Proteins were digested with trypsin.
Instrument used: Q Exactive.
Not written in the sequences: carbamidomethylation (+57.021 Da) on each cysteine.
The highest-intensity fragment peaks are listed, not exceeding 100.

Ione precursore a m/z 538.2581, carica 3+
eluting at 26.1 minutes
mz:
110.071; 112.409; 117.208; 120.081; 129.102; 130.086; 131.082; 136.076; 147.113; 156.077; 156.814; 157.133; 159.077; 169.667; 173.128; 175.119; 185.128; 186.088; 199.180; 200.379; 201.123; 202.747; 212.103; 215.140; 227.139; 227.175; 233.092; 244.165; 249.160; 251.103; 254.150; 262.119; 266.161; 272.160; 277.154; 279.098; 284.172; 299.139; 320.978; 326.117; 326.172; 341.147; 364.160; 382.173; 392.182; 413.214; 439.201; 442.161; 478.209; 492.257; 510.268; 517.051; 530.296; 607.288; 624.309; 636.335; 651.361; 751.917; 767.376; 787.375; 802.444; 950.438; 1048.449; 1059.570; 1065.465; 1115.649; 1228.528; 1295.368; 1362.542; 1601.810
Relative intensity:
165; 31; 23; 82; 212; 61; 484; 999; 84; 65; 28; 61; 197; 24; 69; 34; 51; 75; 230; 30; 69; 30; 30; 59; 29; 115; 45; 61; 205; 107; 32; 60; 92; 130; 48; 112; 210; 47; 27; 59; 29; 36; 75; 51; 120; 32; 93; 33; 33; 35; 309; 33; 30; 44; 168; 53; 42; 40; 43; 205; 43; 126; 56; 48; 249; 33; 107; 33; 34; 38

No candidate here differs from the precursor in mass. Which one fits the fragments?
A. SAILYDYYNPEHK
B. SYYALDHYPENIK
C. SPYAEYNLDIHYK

Answer A: SAILYDYYNPEHK.

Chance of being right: 0.99
Assignments: 136.076 imm. Y, 131.082 a2, 510.268 y4, 1065.465 y8, 199.180 IL-CO internal, 129.102 y1-H2O, 284.172 y2, 787.375 y6, 249.160 LY-CO internal, 159.077 b2, 624.309 y5, 110.071 imm. H, 272.160 b3, 950.438 y7, 392.182 LYD internal, 227.175 IL internal, 279.098 YD internal, 1228.528 y9, 251.103 YD-CO internal, 266.161 y2-H2O, 147.113 y1, 364.160 PEH internal, 157.133 AI-CO internal, 130.086 y1-NH3, 244.165 a3, 185.128 AI internal, 277.154 LY internal, 607.288 y5-NH3, 341.147 NPE internal, 492.257 y4-H2O, 442.161 YDY internal, 413.214 y3, 254.150 b3-H2O, 530.296 b5-H2O, 212.103 NP internal